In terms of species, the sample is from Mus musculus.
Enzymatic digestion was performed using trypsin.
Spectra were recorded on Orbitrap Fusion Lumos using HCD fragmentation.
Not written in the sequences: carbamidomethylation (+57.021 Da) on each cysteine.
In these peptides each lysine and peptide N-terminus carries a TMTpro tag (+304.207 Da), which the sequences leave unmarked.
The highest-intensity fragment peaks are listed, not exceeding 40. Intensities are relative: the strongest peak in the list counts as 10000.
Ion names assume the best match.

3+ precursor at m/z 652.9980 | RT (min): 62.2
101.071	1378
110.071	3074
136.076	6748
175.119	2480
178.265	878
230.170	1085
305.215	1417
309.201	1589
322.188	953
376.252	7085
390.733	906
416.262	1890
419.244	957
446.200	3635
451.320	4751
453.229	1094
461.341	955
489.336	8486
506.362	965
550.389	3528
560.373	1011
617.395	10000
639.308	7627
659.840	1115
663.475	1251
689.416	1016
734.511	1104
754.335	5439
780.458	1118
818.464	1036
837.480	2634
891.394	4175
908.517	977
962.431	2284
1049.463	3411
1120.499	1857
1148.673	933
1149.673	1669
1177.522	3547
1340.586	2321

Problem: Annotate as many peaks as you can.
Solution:
y1 +R 175.12
y2 +F 322.19
y3 +M 453.23
y4 +W 639.31
y5 +D 754.34
y6 +H 891.39
y6^2 446.20
y7 +A 962.43
y8 +S 1049.46
y9 +A 1120.50
y10 +G 1177.52
y11 +Y 1340.59
b1 +A 376.25
b2 +I 489.34
b3 +Q 617.40
b4 +Y 780.46
b5 +G 837.48
b6 +A 908.52
b10^2 659.84
a2 461.34
Q immonium 101.07
H immonium 110.07
Y immonium 136.08
tag ion 305.22

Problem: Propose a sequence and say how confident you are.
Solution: AIQYGASAHDWMFR
How sure: 0.99
Could also be: none close

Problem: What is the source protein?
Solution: Branched-chain-amino-acid aminotransferase, mitochondrial (Bcat2, O35855), residues 379 to 392.